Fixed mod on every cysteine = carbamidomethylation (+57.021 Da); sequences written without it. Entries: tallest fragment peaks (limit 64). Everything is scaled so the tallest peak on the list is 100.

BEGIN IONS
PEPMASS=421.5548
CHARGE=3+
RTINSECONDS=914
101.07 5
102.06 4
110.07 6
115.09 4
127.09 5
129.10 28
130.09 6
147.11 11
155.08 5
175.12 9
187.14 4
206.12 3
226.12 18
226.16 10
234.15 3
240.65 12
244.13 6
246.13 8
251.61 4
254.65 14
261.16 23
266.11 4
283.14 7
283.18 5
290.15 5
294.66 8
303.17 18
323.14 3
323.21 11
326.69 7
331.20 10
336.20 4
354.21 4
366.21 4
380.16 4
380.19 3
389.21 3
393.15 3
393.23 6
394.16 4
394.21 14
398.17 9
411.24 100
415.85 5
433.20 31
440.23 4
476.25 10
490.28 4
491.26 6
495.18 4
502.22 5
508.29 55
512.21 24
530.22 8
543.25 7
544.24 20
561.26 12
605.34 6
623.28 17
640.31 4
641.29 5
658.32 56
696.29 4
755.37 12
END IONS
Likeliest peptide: KPQGPPPQGDNK (secure, 99%)
Monoisotopic mass: 1261.6415 Da
Precursor error: +0.8 ppm
Backbone bonds with an ion: 9 of 11
Protein match: Basic salivary proline-rich protein 2 (PRB2, P02812)
Taxon: Homo sapiens
Order not fixed by the main ion series: K1-P2, G9-D10
Ion assignments:
* 147.11 = y1
* 261.16 = y2
* 433.20 = y4
* 561.26 = y5
* 658.32 = y6
* 755.37 = y7
* 226.16 = b2
* 354.21 = b3
* 411.24 = b4
* 206.12 = b4^2
* 508.29 = b5
* 254.65 = b5^2
* 605.34 = b6
* 303.17 = b6^2
* 129.10 = y1-18
* 130.09 = y1-17
* 244.13 = y2-17
* 543.25 = y5-18
* 544.24 = y5-17
* 640.31 = y6-18
* 641.29 = y6-17
* 336.20 = b3-18
* 393.23 = b4-18
* 394.21 = b4-17
* 490.28 = b5-18
* 491.26 = b5-17
* 246.13 = b5-17^2
* 294.66 = b6-17^2
* 127.09 = GP-28 internal
* 155.08 = GP internal
* 226.12 = PQ internal
* 283.14 = PQG internal
* 380.19 = PQGP internal
* 398.17 = PQGD internal
* 512.21 = PQGDN internal
* 101.07 = imm(Q)

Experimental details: The sample was sourced from Homo sapiens. The sample: material: stimulated saliva; extract: LysC and trypsin digest; method: nano-LC C18 reversed phase, Q Exactive HF, top12 DDA HCD. The spectra were recorded with HCD fragmentation.